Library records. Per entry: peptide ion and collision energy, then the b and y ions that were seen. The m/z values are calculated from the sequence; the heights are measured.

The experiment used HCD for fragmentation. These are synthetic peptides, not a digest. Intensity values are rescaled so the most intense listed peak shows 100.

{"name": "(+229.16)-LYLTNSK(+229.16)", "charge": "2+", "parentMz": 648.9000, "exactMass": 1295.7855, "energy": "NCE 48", "ions": [[343.254, 100.0, "b1"], [376.276, 24.0, "y1"], [463.308, 22.0, "y2"], [506.318, 62.0, "b2"], [577.351, 14.0, "y3"], [619.402, 15.0, "b3"], [678.398, 19.0, "y4"], [720.449, 5.0, "b4"], [791.482, 6.0, "y5"], [834.492, 3.0, "b5"], [921.524, 1.0, "b6"], [954.546, 3.0, "y6"]]}

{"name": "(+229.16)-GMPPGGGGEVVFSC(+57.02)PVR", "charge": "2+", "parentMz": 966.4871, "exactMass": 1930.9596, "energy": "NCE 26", "ions": [[175.119, 15.0, "y1"], [287.192, 37.0, "b1"], [371.240, 9.0, "y3"], [418.232, 100.0, "b2"], [515.285, 8.0, "b3"], [531.271, 4.0, "y4"], [618.303, 7.0, "y5"], [669.359, 3.0, "b5"], [709.348, 18.0, "y14++"], [726.381, 4.0, "b6"], [757.875, 91.0, "y15++"], [765.371, 10.0, "y6"], [783.402, 3.0, "b7"], [864.440, 9.0, "y7"], [963.508, 12.0, "y8"], [969.466, 10.0, "b9"], [1068.535, 8.0, "b10"], [1092.551, 2.0, "y9"], [1149.572, 5.0, "y10"], [1167.603, 9.0, "b11"], [1206.594, 5.0, "y11"], [1263.615, 7.0, "y12"], [1314.671, 5.0, "b12"], [1320.636, 18.0, "y13"], [1401.703, 4.0, "b13"], [1417.689, 40.0, "y14"], [1514.742, 83.0, "y15"], [1561.734, 3.0, "b14"], [1645.782, 4.0, "y16"], [1757.855, 4.0, "b16"]]}

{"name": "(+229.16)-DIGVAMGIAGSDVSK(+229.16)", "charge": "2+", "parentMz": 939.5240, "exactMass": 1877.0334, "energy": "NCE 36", "ions": [[345.197, 100.0, "b1"], [376.276, 62.0, "y1"], [458.281, 35.0, "b2"], [463.308, 41.0, "y2"], [515.303, 61.0, "b3"], [562.376, 53.0, "y3"], [614.371, 60.0, "b4"], [677.403, 11.0, "y4"], [685.408, 48.0, "b5"], [764.435, 8.0, "y5"], [816.449, 16.0, "b6"], [821.457, 23.0, "y6"], [873.470, 23.0, "b7"], [892.494, 25.0, "y7"], [986.554, 10.0, "b8"], [1005.578, 4.0, "y8"], [1057.591, 3.0, "b9"], [1062.599, 15.0, "y9"], [1193.640, 6.0, "y10"], [1264.677, 7.0, "y11"], [1316.672, 4.0, "b12"]]}

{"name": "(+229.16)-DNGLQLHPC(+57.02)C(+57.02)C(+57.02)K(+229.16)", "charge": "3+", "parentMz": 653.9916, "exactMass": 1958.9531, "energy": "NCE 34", "ions": [[345.197, 6.0, "b1"], [348.672, 3.0, "y3++"], [376.276, 15.0, "y1"], [428.687, 15.0, "y4++"], [459.240, 3.0, "b2"], [477.214, 100.0, "y5++"], [504.277, 20.0, "b7++"], [516.262, 19.0, "b3"], [536.306, 18.0, "y2"], [545.743, 9.0, "y6++"], [629.346, 30.0, "b4"], [632.819, 2.0, "b9++"], [666.315, 1.0, "y8++"], [696.337, 35.0, "y3"], [751.367, 1.0, "y10++"], [757.404, 75.0, "b5"], [808.389, 2.0, "y11++"], [856.368, 23.0, "y4"], [870.488, 70.0, "b6"], [953.420, 91.0, "y5"], [1007.547, 24.0, "b7"], [1090.479, 3.0, "y6"], [1203.563, 1.0, "y7"]]}